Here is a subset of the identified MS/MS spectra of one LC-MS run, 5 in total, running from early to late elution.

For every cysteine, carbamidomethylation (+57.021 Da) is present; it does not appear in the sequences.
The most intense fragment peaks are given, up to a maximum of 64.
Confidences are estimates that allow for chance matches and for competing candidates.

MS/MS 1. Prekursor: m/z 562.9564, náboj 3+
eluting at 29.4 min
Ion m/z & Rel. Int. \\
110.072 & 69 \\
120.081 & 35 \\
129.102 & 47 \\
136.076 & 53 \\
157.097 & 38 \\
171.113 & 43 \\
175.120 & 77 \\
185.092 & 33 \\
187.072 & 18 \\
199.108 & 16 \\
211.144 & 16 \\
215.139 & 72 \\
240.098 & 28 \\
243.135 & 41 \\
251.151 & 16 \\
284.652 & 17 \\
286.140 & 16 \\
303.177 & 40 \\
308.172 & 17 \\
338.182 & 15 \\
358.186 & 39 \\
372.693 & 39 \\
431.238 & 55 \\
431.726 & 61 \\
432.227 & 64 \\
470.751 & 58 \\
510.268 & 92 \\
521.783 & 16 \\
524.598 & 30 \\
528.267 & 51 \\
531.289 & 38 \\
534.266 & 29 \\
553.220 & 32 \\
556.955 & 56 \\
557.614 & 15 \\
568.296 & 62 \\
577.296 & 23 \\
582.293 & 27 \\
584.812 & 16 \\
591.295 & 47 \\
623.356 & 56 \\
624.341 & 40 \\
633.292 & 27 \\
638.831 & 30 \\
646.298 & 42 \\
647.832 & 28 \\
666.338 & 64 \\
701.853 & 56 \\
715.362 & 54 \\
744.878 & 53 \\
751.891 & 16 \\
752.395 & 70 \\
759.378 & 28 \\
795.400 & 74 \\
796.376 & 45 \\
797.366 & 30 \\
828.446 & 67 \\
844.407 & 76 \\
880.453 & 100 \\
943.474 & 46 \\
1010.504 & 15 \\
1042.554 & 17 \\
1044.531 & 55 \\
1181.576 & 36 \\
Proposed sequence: PTGHLHTVEFHQQR 99%
Calculated monoisotopic mass: 1685.8386 Da; Mass error: +5.2 ppm; Bond coverage: 12 of 13; Source protein: tRNA (adenine(58)-N(1))-methyltransferase catalytic subunit TRMT61A (TRMT61A, Q96FX7); Location: 127-140; Measured neutral mass: 1685.847 Da
Fragment ions: 110.072: imm. H, 120.081: imm. F, 171.113: a2, 175.120: y1, 199.108: b2, 284.652: y4^2, 303.177: y2, 308.172: int. GHL, 338.182: int. HTV, 358.186: y5^2, 372.693: b7^2, 431.238: y3, 556.955: parent-18^3, 568.296: y4, 582.293: y9-18^2, 591.295: y9^2, 638.831: y10-18^2, 647.832: y10^2, 715.362: y5, 744.878: y12^2, 795.400: y13^2, 844.407: y6, 943.474: y7, 1044.531: y8, 1181.576: y9

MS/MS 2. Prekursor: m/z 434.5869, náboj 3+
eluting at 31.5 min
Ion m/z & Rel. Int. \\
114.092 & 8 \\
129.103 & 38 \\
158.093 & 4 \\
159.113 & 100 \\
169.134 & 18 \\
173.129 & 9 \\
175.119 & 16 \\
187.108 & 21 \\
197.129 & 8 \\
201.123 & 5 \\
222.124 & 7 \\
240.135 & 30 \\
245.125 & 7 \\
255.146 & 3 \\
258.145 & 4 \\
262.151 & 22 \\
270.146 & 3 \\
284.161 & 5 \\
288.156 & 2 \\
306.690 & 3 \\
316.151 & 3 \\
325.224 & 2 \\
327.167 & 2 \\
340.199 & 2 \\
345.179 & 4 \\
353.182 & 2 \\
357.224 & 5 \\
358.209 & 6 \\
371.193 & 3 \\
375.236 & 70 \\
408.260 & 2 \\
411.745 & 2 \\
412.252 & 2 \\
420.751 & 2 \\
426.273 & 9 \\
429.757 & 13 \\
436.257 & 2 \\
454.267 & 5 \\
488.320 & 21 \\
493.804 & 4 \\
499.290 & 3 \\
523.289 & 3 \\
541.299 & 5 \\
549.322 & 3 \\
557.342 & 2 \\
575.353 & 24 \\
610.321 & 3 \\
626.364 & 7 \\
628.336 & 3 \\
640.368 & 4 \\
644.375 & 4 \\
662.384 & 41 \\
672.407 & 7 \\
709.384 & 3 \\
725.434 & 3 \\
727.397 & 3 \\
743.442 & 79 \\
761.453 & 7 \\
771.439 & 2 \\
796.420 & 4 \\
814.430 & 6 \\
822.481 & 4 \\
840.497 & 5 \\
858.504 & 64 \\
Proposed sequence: SVEKPVSSILSR 99%
Calculated monoisotopic mass: 1300.7351 Da; Mass error: +2.9 ppm; Bond coverage: 10 of 11; Source protein: Ena/VASP-like protein (EVL, Q9UI08); Location: 331-342; Measured neutral mass: 1300.739 Da
Fragment ions: 158.093: y1-17, 159.113: a2, 169.134: int. PV-28, 173.129: int. SI-28, 175.119: y1, 187.108: b2, 197.129: int. PV, 201.123: int. SI, 240.135: int. EK-18, 245.125: y2-17, 258.145: int. EK, 262.151: y2, 284.161: int. PVS, 288.156: a3, 316.151: b3, 325.224: int. KPV, 357.224: y3-18, 358.209: y3-17, 371.193: int. PVSS, 375.236: y3, 420.751: y8-18^2, 429.757: y8^2, 454.267: int. VEKP, 488.320: y4, 493.804: y9^2, 523.289: b5-18, 541.299: b5, 549.322: y10-18^2, 557.342: y5-18, 575.353: y5, 640.368: b6, 644.375: y6-18, 662.384: y6, 709.384: b7-18, 727.397: b7, 743.442: y7-18, 761.453: y7, 796.420: b8-18, 814.430: b8, 840.497: y8-18, 858.504: y8

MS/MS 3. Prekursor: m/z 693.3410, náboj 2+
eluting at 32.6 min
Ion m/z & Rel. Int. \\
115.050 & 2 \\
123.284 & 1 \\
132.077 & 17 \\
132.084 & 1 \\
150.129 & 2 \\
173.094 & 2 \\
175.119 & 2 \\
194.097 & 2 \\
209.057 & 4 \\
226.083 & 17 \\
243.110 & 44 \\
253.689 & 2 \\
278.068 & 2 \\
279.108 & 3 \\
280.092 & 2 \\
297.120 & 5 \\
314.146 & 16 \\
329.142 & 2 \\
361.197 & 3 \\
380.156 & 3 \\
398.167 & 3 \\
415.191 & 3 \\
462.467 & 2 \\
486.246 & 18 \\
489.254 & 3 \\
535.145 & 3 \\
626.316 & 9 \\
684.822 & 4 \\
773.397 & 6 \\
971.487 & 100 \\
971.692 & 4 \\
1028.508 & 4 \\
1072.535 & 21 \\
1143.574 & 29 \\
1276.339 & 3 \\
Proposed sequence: NQATPTFHQWR 99%
Calculated monoisotopic mass: 1384.6636 Da; Mass error: +2.8 ppm; Bond coverage: 8 of 10; Source protein: Ena/VASP-like protein (EVL, Q9UI08); Location: 72-82; Measured neutral mass: 1384.667 Da
Fragment ions: 173.094: int. AT, 175.119: y1, 226.083: b2-17, 243.110: b2, 297.120: b3-17, 314.146: b3, 361.197: y2, 398.167: b4-17, 415.191: b4, 486.246: y7^2, 489.254: y3, 626.316: y4, 684.822: parent-17^2, 773.397: y5, 971.487: y7, 1072.535: y8, 1143.574: y9

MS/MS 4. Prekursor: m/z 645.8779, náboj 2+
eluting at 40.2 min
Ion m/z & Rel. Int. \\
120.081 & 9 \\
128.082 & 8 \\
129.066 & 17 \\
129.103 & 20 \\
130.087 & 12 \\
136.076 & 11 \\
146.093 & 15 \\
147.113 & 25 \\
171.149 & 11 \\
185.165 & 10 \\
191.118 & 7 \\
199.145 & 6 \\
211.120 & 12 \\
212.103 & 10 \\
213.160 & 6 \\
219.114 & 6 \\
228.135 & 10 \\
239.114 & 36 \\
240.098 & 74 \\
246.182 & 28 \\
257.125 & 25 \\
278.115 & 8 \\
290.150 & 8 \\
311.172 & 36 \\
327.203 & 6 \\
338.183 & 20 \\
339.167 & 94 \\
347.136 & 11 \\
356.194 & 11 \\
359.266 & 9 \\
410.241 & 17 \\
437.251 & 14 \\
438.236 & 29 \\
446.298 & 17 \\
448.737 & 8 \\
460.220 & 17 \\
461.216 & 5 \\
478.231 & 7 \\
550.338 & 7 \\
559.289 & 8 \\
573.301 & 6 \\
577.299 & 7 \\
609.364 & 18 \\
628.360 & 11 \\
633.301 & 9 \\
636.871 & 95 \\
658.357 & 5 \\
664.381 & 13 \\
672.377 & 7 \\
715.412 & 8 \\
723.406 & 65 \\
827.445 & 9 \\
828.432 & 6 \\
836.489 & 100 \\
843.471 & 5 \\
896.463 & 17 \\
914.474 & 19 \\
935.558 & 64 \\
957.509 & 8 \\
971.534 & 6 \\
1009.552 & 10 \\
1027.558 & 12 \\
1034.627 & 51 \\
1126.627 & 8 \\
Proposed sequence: QQVVINYSIVK 99%
Calculated monoisotopic mass: 1289.7343 Da; Mass error: +5.3 ppm; Bond coverage: 9 of 10; Source protein: Ena/VASP-like protein (EVL, Q9UI08); Location: 57-67; Measured neutral mass: 1289.741 Da
Fragment ions: 129.103: y1-18, 130.087: y1-17, 136.076: imm. Y, 147.113: y1, 171.149: int. VV-28, 185.165: int. VI-28, 199.145: int. VV, 213.160: int. VI, 228.135: int. QV, 239.114: b2-18, 240.098: b2-17, 246.182: y2, 257.125: b2, 278.115: int. NY, 327.203: int. QVV, 338.183: b3-18, 339.167: b3-17, 356.194: b3, 359.266: y3, 437.251: b4-18, 438.236: b4-17, 446.298: y4, 478.231: int. INYS, 550.338: b5-18, 609.364: y5, 636.871: parent-18^2, 664.381: b6-18, 723.406: y6, 827.445: b7-18, 828.432: b7-17, 836.489: y7, 914.474: b8-18, 935.558: y8, 1027.558: b9-18, 1034.627: y9, 1126.627: b10-18

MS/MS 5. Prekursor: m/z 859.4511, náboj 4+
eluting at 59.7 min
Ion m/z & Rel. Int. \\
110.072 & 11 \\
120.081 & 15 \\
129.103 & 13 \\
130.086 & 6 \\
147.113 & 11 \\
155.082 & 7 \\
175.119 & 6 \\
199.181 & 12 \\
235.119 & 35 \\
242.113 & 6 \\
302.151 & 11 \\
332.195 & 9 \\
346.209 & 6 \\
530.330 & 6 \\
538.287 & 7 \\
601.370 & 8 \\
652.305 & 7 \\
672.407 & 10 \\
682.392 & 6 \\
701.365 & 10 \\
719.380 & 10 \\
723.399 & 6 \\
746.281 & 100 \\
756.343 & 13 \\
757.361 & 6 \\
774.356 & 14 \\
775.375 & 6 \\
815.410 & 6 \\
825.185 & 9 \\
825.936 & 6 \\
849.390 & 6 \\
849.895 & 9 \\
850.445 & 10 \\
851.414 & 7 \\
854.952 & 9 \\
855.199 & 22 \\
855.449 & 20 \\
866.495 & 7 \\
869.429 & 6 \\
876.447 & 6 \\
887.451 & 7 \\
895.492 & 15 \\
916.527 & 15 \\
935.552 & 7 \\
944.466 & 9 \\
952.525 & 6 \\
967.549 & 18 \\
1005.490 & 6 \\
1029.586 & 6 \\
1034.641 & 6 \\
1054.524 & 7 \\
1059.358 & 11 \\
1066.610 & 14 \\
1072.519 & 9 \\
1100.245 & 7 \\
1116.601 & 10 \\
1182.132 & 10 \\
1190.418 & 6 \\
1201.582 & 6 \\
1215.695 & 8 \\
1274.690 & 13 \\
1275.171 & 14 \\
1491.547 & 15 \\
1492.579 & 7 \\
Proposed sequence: HPGFFTSIGQMTDLIHTEKDLVTSLKDYIK 90%
Calculated monoisotopic mass: 3433.7592 Da; Mass error: +4.7 ppm; Bond coverage: 13 of 29; Source protein: Prolyl 4-hydroxylase subunit alpha-1 (P4HA1, P13674); Location: 18-47; Measured neutral mass: 3433.775 Da
Fragment ions: 110.072: imm. H, 120.081: imm. F, 129.103: y1-18, 130.086: y1-17, 147.113: y1, 235.119: b2, 302.151: int. PGF, 538.287: y4, 756.343: b7-18, 774.356: b7, 825.185: y29^4, 854.952: parent-18^4, 855.199: parent-17^4, 855.449: parent-17^4 isotope, 866.495: y7, 869.429: b8-18, 887.451: b8, 895.492: y15^2, 944.466: b9, 967.549: y8, 1054.524: b10-18, 1066.610: y9, 1072.519: b10, 1116.601: y19^2, 1182.132: y20^2, 1274.690: y22^2

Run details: Source species: Homo sapiens. Peptides were fragmented with HCD.